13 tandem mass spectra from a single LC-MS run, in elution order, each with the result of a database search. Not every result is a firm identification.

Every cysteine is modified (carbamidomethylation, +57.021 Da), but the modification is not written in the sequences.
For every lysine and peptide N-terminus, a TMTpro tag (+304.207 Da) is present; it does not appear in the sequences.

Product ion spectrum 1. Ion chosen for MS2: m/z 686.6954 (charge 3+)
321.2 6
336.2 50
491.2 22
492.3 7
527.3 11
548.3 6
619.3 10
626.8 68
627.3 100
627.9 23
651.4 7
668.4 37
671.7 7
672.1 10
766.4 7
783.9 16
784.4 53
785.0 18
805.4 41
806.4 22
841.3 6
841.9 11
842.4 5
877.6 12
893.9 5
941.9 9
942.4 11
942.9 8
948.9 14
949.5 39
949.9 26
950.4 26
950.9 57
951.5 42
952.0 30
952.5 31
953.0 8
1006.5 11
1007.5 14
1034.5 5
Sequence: ADGAADGTAPTAARPSAPR selected as M+1 (prob. 99%)
Modified residues: only the fixed ones; Protein's organism: Streptomyces formicae
Interpreted peaks:
ion	m/z
y5	527.3
y13++	626.8
y17++	783.9
y18++	841.9
b2	491.2
b3	548.3
b4	619.3
b6	805.4
b9	1034.5
b14++	766.4
b17++	893.9
b18++	942.4
b2 M+1	492.3
b6 M+1	806.4

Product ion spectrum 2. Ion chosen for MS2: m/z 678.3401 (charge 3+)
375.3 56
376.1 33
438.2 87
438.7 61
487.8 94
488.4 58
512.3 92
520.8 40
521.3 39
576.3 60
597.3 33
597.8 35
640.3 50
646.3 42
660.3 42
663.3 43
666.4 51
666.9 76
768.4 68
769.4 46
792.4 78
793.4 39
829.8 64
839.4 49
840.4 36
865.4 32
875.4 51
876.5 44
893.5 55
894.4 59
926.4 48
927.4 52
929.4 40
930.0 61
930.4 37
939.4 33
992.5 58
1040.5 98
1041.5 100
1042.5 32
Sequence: AEASETVNSAQQHAER selected as M+1 (prob. 99%)
Modified residues: only the fixed ones; Protein's organism: Streptomyces formicae
Interpreted peaks:
ion	m/z
y3	375.3
y4	512.3
y5	640.3
y6	768.4
y7	839.4
y8	926.4
y9	1040.5
y9++	520.8
b3	576.3
b4	663.3
b5	792.4
b6	893.5
b7	992.5
b9++	597.8
b15++	929.4
b5 M+1	793.4

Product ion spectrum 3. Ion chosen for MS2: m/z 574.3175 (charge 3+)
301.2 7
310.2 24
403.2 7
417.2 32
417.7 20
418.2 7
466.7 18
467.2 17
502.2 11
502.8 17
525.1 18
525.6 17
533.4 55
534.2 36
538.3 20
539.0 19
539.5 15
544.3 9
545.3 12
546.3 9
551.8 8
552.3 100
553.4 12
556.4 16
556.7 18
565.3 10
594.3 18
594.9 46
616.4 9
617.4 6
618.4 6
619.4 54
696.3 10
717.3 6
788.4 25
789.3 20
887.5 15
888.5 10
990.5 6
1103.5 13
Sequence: IDYHVATAGLAER selected as M+1 (prob. 99%)
Modified residues: only the fixed ones; Protein's organism: Streptomyces formicae
Interpreted peaks:
ion	m/z
y5	545.3
y6	616.4
y7	717.3
y8	788.4
y9	887.5
y11++	594.3
b2	533.4
b3	696.3
b4++	417.2
b5++	466.7
b6++	502.2
y9 M+1	888.5

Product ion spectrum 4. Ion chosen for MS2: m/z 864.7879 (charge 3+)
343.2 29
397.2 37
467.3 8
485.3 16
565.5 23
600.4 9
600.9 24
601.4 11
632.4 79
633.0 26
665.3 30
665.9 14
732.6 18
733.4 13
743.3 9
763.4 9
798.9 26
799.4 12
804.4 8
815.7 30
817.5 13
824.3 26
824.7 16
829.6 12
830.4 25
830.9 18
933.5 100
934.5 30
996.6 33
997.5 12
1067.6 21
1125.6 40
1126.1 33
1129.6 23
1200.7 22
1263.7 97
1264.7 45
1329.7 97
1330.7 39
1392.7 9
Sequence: EAVEAEPVAEPVAEPVADAAPAR (prob. 99%)
Modified residues: only the fixed ones; Protein's organism: Streptomyces formicae
Interpreted peaks:
ion	m/z
y3	343.2
y5	485.3
y6	600.4
y10	996.6
y11	1067.6
y13	1263.7
y13++	632.4
y14	1392.7
y15++	732.6
y17++	830.4
b5	804.4
b6	933.5
b8	1129.6
b8++	565.5
b9	1200.7
b9++	600.9
b10	1329.7
b12++	763.4
b13++	798.9
b20++	1125.6
b6 M+1	934.5
y10 M+1	997.5
y13 M+1	1264.7
b10 M+1	1330.7

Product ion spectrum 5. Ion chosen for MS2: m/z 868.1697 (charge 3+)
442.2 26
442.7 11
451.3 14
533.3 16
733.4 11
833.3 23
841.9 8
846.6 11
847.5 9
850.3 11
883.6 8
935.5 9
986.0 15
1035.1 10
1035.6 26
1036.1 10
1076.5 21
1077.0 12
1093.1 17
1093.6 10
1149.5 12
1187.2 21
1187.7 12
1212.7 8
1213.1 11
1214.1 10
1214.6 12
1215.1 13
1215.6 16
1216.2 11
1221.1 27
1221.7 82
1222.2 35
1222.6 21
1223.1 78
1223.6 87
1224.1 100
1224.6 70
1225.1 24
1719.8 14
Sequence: IDVTISANLEENDKK selected as M+1 (prob. 80%) / IDVTISANLEEN(+0.98)DKK (prob. 10%) / IDVTISAN(+0.98)LEENDKK (prob. 5%)
The 1 Da shift has two readings: isotope or deamidation.
Protein's organism: Streptomyces formicae
Interpreted peaks for the first candidate:
ion	m/z
y1	451.3
y2	883.6
y2++	442.2
y11++	935.5
y12++	986.0
y13++	1035.6
y14++	1093.1
b2	533.3
b4	733.4
b5	846.6
b14++	1076.5
y5-H2O	1223.6

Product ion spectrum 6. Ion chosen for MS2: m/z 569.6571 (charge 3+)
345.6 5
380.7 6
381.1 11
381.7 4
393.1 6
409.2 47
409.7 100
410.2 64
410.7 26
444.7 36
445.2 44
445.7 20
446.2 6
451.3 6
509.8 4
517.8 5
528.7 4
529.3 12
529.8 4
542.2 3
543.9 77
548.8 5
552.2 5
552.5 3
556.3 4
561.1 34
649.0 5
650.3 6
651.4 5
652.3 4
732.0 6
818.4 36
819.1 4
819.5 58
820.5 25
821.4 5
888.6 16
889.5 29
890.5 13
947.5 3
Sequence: AAIEAGAPAGSLFAR selected as M+1 (prob. 80%)
Interpreted peaks:
ion	m/z
y3	393.1
y6	650.3
y8	818.4
y8++	409.7
y9	889.5
b7	888.6
b7++	444.7
b3-H2O	542.2
y9 M+1	890.5

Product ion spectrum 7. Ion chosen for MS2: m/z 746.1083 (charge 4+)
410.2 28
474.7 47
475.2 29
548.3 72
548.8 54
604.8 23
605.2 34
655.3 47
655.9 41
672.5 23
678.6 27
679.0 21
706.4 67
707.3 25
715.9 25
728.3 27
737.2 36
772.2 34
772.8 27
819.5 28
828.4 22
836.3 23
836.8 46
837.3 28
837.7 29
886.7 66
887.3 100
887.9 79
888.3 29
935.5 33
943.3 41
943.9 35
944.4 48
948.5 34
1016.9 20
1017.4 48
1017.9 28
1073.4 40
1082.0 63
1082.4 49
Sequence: TDQGIEFLTQDEADTLAGTDGDAHR selected as M+1 (prob. 90%)
Modified residues: only the fixed ones; Protein's organism: Streptomyces formicae
Interpreted peaks:
ion	m/z
y8	828.4
y15++	772.2
y16++	836.8
y17++	887.3
y18++	943.3
y19++	1017.4
y19+++	678.6
y20++	1082.0
b4	706.4
b5	819.5
b6	948.5
b8++	604.8
y12+++ or b5++	410.2
b4 M+1	707.3

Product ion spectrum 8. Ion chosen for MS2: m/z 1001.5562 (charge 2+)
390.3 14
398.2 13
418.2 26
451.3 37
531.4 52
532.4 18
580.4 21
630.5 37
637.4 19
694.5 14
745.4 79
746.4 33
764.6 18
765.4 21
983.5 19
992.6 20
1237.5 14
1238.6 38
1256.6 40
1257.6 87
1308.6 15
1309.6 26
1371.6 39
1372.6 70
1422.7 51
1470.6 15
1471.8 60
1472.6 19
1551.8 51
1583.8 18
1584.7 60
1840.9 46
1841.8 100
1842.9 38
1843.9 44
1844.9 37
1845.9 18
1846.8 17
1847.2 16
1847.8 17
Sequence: LLVDTCCAALEK selected as M+1 (prob. 99%)
Modified residues: only the fixed ones; Protein's organism: Streptomyces formicae
Interpreted peaks:
ion	m/z
y1	451.3
y2	580.4
y4	764.6
y8	1256.6
y9	1371.6
y10	1470.6
y11	1583.8
b1	418.2
b2	531.4
b3	630.5
b4	745.4
b8	1237.5
b9	1308.6
a1	390.3
b2 M+1	532.4
b4 M+1	746.4

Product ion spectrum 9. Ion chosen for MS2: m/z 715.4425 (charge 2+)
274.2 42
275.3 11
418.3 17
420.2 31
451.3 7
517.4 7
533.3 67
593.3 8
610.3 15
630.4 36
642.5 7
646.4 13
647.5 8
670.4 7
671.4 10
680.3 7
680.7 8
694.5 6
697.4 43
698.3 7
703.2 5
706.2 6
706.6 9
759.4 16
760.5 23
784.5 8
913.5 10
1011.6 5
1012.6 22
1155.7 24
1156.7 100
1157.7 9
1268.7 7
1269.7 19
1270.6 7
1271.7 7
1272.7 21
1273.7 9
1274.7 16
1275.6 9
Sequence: LVEIPLADVR selected as M+1 (prob. 99%)
Modified residues: only the fixed ones; Protein's organism: Streptomyces formicae
Interpreted peaks:
ion	m/z
y2	274.2
y6	670.4
y9	1011.6
b1	418.3
b2	517.4
b3	646.4
b4	759.4
b8	1155.7

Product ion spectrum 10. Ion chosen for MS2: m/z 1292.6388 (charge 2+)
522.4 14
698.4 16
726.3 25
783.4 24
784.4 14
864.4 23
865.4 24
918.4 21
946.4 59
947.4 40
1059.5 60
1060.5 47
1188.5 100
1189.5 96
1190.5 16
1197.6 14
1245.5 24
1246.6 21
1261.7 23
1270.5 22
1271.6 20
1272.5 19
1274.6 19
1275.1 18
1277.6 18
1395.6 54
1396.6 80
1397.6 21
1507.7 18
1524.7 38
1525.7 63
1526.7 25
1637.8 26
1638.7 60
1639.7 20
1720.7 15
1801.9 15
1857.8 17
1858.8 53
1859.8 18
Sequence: NSGYGYIETPGFENVELFSR selected as M+1 (prob. 90%)
Modified residues: only the fixed ones; Protein's organism: Streptomyces formicae
Interpreted peaks:
ion	m/z
y4	522.4
y7	864.4
y10	1197.6
y12	1395.6
y13	1524.7
y14	1637.8
y16	1857.8
b4	726.3
b5	783.4
b6	946.4
b7	1059.5
b8	1188.5
y11-NH3	1277.6
y13-NH3	1507.7
a6	918.4
a9	1261.7
a4 or y12++	698.4
b5 M+1	784.4
b6 M+1	947.4
b7 M+1	1060.5

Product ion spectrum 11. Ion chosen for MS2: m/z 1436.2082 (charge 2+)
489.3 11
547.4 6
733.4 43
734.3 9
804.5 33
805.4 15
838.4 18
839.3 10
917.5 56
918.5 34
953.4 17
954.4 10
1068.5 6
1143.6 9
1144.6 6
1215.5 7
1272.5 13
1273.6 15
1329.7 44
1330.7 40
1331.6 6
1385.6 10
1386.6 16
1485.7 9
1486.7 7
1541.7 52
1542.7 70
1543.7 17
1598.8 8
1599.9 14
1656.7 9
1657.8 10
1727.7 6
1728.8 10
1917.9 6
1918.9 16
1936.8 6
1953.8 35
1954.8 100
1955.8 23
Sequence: ELADALPEADGVLGFDDYADISNR selected as M+1 (prob. 99%)
Modified residues: only the fixed ones; Protein's organism: Streptomyces formicae
Interpreted peaks:
ion	m/z
y4	489.3
y7	838.4
y8	953.4
y9	1068.5
y10	1215.5
y11	1272.5
y12	1385.6
y14	1541.7
y15	1656.7
y16	1727.7
y18	1953.8
b2	547.4
b4	733.4
b5	804.5
b6	917.5
b8	1143.6
b10	1329.7
b11	1386.6
b12	1485.7
b13	1598.8
b16	1917.9
y18-NH3	1936.8
b4 M+1	734.3
b5 M+1	805.4
y7 M+1	839.3
b6 M+1	918.5
y8 M+1	954.4
b8 M+1	1144.6
b10 M+1	1330.7
b12 M+1	1486.7
y15 M+1	1657.8

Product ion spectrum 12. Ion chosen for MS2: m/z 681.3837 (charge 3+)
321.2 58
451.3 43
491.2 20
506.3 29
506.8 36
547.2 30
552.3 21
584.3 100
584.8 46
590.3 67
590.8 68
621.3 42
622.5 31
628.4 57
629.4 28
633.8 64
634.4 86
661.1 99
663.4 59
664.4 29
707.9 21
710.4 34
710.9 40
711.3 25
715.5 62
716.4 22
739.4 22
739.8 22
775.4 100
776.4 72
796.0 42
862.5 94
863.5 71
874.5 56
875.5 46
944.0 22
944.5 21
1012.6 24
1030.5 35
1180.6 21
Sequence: ELPAFPAHVFPGWLR selected as M+1 (prob. 99%)
Modified residues: only the fixed ones; Protein's organism: Streptomyces formicae
Interpreted peaks:
ion	m/z
y5	628.4
y6	775.4
y7	874.5
y8++	506.3
y10++	590.8
b2	547.2
b4	715.5
b5	862.5
b7	1030.5
b8++	584.3
b9++	633.8
b10++	707.9
b7-H2O	1012.6
y13-NH3++ or y13-H2O++	739.4
y5 M+1	629.4
b4 M+1	716.4

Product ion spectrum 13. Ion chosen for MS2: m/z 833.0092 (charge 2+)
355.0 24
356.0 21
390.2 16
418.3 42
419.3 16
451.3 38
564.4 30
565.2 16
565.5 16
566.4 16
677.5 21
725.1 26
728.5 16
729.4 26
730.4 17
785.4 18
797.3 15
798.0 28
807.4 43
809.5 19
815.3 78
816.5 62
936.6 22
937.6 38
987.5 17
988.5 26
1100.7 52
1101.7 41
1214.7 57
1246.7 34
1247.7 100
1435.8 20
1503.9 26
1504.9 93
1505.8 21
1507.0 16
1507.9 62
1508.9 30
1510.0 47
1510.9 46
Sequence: IFYGAMLLK selected as M+1 (prob. 99%)
Modified residues: only the fixed ones; Protein's organism: Streptomyces formicae
Interpreted peaks:
ion	m/z
y1	451.3
y2	564.4
y3	677.5
y6	936.6
y8	1246.7
b1	418.3
b3	728.5
b4	785.4
b6	987.5
b7	1100.7
a1	390.2
b1 M+1	419.3
b7 M+1	1101.7

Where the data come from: The sample comes from Streptomyces formicae. Recorded for this sample: material: whole-cell biomass; medium: SFM agar; time: 5 days growth. Digestion protease: trypsin. Instrument: Orbitrap Eclipse; fragmentation: CID. Fragment masses are of low resolution, good to about 0.5 m/z.